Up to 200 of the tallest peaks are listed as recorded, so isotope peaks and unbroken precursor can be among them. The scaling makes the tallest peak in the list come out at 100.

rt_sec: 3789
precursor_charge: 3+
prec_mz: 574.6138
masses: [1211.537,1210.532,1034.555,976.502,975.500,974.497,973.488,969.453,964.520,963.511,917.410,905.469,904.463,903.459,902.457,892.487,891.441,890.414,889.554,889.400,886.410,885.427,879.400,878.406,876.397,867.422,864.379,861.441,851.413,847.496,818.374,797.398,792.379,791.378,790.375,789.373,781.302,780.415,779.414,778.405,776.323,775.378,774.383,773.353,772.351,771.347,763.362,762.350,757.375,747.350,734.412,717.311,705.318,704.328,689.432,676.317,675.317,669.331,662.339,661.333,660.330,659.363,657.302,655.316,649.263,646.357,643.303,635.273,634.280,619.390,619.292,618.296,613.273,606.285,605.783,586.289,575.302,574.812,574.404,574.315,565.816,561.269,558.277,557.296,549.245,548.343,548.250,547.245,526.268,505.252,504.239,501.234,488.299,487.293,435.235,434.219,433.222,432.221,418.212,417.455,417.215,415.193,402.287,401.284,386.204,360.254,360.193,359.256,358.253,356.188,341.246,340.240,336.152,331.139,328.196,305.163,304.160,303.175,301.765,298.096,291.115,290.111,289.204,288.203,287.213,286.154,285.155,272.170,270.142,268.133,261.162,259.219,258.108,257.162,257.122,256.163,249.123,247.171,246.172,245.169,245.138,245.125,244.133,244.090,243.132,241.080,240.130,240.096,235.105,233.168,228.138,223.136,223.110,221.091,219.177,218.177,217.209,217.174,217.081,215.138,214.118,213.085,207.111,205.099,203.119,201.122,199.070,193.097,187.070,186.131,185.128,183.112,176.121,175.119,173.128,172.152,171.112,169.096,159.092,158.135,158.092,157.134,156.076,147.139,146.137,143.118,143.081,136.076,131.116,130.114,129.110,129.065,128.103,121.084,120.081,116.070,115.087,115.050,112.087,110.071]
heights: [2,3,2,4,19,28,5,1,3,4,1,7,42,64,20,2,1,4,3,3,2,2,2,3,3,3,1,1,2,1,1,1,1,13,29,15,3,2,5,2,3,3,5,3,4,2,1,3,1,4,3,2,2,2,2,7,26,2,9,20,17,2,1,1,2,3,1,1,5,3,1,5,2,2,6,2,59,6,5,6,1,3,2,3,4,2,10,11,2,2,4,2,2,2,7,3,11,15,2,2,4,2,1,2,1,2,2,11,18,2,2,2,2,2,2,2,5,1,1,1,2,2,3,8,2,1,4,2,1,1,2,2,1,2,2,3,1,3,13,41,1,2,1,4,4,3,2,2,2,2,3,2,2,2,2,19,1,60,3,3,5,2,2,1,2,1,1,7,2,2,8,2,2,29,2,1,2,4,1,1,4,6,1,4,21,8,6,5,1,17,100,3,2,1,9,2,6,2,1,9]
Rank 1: AAAAATFSEQVGGGSGGAGR
Certainty: confident, 99%
Mods: none
Elemental formula: C70H112N24O27
Theoretical neutral mass: 1720.8129 Da
Explained intensity: 13%
Bond coverage: 12 of 19
Protein: Synapsin-1 (SYN1, P17600)
Residues: 89-108
Neutral mass: 1720.820 Da
Peptide ends: one end was not made by the enzyme
Peak identities:
ion	m/z
y1	175.119
y3	303.175
y4	360.193
y5	417.215
y7	561.269
y8	618.296
y9	675.317
y10	774.383
y18++	790.375
b2	143.081
b3	214.118
b4	285.155
b5	356.188
y1-NH3	158.092
y3-NH3	286.154
y9-H2O	657.302
a2	115.087
a4	257.162
a5	328.196
immonium R-NH3	112.087
immonium F	120.081
immonium F iso1	121.084
y1 iso1	176.121
y9 iso1	676.317

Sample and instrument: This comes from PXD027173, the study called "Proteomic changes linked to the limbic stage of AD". The analysed material came from Homo sapiens. The sample was digested using trypsin. Instrument: Q Exactive HF, HCD.